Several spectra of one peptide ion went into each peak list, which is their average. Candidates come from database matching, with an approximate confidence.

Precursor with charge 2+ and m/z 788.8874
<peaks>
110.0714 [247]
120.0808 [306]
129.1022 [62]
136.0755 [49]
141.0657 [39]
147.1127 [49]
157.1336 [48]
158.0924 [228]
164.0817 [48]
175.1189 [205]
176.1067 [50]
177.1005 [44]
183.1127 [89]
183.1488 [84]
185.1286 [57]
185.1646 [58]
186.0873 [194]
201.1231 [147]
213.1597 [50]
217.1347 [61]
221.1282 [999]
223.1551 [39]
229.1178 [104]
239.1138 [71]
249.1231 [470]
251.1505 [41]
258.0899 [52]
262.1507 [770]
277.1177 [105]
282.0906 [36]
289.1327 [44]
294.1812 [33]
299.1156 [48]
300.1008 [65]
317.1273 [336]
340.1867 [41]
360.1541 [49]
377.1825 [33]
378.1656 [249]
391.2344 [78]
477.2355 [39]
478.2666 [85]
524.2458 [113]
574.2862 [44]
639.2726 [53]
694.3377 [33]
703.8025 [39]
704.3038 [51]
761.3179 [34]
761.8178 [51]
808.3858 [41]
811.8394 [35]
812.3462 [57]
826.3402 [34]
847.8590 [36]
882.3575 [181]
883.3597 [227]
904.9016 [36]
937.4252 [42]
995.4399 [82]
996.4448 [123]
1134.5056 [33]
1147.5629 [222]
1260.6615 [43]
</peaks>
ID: NAMLPLENSESPFK (confident)
Calculated monoisotopic mass: 1575.7603 Da; Explained intensity: 26%; Stretches of unproven order: N1-A2, P5-L6, S9-E10
What each peak is: 317.1273 [b3]; 120.0808 [imm(F)]; 158.0924 [a2]; 1147.5629 [y10]; 186.0873 [b2]; 478.2666 [y4]; 391.2344 [y3]; 300.1008 [b3-NH3]; 129.1022 [y1-H2O]; 147.1127 [y1]; 299.1156 [b3-H2O]; 289.1327 [a3]; 574.2862 [y10++]; 937.4252 [y8]; 340.1867 [PLE internal]; 808.3858 [y7]; 694.3377 [y6]; 294.1812 [y2]

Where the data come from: Organism of origin: Escherichia coli. Fragment ions were generated by HCD.